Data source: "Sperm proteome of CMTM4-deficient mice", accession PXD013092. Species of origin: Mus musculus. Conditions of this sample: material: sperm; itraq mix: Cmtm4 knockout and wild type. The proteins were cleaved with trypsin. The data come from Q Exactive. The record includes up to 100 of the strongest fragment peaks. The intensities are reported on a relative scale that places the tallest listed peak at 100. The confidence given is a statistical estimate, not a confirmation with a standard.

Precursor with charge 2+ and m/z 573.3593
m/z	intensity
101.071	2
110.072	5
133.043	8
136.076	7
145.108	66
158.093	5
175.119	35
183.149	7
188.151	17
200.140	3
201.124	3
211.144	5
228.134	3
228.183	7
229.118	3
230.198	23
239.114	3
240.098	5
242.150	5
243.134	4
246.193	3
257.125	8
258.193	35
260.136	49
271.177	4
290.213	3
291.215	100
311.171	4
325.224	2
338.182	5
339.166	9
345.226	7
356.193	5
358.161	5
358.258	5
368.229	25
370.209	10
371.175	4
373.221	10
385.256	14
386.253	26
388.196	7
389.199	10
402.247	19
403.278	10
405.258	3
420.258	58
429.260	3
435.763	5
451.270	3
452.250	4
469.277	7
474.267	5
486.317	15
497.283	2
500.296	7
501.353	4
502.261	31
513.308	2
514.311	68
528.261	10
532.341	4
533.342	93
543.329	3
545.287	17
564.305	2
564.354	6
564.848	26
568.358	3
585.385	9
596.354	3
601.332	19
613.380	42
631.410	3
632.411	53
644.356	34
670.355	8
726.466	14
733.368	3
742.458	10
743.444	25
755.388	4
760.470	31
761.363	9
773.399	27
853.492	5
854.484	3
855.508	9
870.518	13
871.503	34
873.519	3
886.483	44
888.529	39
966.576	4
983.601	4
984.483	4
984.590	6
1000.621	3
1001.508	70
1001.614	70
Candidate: [+144.1021]-LQQVLEK[+144.1021]
ID confidence: high
PTMs: an iTRAQ 4-plex tag on the N-terminus and an iTRAQ 4-plex tag on K7
Precursor mass error: -1.7 ppm
Measured neutral mass: 1144.704 Da
Labelled peaks:
291.22	y1
420.26	y2
533.34	y3
632.41	y4
760.47	y5
888.53	y6
258.19	b1
386.25	b2
514.31	b3
613.38	b4
726.47	b5
855.51	b6
402.25	y2-H2O
742.46	y5-H2O
743.44	y5-NH3
870.52	y6-H2O
871.50	y6-NH3
435.76	y6-H2O(2+)
497.28	b3-NH3
596.35	b4-NH3
230.20	a1
358.26	a2
486.32	a3
585.39	a4
564.35	prec-H2O(2+)
564.85	prec-NH3(2+)
200.14	internal QV-CO
228.13	internal QV
243.13	internal LE
257.13	internal QQ
356.19	internal QQV
469.28	internal QQVL
101.07	imm Q
145.11	whole tag